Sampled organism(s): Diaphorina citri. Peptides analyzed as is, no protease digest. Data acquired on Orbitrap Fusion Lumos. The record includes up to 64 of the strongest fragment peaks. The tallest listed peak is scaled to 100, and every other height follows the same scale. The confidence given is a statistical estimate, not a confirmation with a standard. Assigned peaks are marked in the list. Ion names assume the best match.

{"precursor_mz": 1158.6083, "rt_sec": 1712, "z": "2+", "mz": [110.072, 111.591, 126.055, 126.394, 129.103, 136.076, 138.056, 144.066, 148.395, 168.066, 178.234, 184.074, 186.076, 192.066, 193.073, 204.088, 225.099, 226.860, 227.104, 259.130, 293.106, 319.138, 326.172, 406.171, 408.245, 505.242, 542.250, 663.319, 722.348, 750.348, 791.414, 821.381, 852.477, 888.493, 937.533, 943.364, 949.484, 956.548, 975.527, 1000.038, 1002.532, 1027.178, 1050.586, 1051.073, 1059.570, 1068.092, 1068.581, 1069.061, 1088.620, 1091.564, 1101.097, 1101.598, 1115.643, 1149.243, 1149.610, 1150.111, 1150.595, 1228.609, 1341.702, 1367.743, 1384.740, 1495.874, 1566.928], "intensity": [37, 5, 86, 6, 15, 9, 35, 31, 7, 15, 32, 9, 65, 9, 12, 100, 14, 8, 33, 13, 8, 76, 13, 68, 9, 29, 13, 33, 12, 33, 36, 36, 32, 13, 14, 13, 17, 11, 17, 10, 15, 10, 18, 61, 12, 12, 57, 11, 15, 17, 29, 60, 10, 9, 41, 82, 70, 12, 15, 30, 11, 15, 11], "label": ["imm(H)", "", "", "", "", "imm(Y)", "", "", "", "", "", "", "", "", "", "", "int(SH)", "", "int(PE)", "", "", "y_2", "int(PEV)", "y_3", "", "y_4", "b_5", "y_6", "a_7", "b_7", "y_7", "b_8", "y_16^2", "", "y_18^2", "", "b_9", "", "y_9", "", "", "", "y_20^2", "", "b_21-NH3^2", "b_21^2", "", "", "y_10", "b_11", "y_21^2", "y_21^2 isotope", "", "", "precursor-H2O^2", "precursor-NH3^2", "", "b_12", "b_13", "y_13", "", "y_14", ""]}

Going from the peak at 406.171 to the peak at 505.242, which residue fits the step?
Taking the difference yields 99.071, in agreement with valine (V), residue mass 99.068.

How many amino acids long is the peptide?
The peptide is 22 residues long.

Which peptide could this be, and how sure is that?
DTPEVAHAKAAHLALKSAVSHY
Estimated confidence: near certain, 99%

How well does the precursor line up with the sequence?
Calculated m/z: 1158.6084; error: -0.1 ppm.

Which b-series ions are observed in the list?
b5, b7, b8, b9, b11, b12, b13 and b21.

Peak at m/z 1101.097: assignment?
m/z 1101.097 is due to y_21^2, that is, the last 21 residues (TPEVAHAKAAHLALKSAVSHY), charge 2+.

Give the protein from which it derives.
RNA-binding protein 14-like (LOC103514029, A0A3Q0J847), residues 184 to 205.